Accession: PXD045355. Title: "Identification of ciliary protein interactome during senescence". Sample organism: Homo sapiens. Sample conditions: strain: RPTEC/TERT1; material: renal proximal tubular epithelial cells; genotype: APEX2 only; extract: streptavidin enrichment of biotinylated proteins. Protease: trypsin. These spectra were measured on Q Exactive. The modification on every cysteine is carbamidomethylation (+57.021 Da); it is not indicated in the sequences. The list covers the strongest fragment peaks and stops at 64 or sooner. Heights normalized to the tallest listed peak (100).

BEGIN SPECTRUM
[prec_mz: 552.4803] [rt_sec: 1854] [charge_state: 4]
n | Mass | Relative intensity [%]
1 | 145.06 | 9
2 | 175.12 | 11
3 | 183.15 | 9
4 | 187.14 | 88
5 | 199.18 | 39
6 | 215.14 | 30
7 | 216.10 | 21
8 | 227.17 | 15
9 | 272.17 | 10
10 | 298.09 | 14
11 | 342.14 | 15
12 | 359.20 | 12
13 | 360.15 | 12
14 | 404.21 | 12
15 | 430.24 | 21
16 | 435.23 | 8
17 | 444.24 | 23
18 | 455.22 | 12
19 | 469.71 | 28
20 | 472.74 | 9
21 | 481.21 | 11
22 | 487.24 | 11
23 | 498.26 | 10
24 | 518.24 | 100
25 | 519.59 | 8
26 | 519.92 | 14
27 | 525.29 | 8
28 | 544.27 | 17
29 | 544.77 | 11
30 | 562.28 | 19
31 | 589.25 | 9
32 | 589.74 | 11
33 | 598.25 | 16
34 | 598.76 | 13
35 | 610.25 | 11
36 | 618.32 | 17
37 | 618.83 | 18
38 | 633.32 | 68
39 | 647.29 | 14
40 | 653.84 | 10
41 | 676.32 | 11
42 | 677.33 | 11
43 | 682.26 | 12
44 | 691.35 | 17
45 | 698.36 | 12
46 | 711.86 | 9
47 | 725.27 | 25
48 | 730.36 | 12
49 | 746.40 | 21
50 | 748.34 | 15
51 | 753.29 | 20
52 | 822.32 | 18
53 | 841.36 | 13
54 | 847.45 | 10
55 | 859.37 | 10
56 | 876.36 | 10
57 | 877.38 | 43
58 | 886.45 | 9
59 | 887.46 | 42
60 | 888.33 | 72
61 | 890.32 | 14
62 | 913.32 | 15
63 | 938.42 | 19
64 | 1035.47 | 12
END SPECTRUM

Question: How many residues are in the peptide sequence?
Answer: 20 residues.

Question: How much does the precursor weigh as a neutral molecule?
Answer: Mass (neutral) 2205.892 Da, computed as (m/z − 1.00728) × 4.

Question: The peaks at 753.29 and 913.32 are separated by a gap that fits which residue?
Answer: They sit 160.03 apart, and that matches cysteine (C) with carbamidomethylation (residue mass 160.03).

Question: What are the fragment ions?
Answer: 175.12 [y1 +R]; 647.29 [y6]; 841.36 [y8 +GH]; 938.42 [y9 +P]; 469.71 [y9²⁺]; 1035.47 [y10 +P]; 518.24 [y10²⁺]; 598.25 [y11²⁺ +C]; 298.09 [b2 +CH]; 682.26 [b6]; 753.29 [b7 +A]; 913.32 [b8 +C]; 589.25 [y11-H2O²⁺]; 589.74 [y11-NH3²⁺]; 216.10 [internal SGA]

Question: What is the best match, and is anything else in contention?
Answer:
1. CHPETGACVCPPGHSGAPCR | 98%

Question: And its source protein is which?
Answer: Platelet endothelial aggregation receptor 1 (PEAR1, Q5VY43), residues 716 to 735.

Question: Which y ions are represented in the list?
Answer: y1, y6, y8, y9, y10 and y11.